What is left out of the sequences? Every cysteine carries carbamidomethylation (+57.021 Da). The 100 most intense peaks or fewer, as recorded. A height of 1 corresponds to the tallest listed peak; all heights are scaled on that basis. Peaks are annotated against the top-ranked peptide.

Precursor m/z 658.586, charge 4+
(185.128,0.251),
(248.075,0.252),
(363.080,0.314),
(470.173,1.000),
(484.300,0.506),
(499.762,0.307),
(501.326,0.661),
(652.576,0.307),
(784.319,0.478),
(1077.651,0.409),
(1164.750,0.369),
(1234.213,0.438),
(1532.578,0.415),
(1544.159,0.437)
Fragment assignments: 501.33 y4, 185.13 b2, 484.30 y4-NH3, 470.17 int PPCD
Possible peptides:
#1 ALKPPCDLSM[+15.9949]QSVEIAGTTDGIRR (0.60)
Precursor neutral mass: 2630.315 Da

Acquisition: Species: Mus musculus. Experimental condition: material: heart mitochondria; extract: digitonin, BN-PAGE gel slices. Digestion was done with trypsin. Run on Q Exactive. Multiply charged fragments may be listed at their singly charged m/z, since the data were charge-deconvoluted.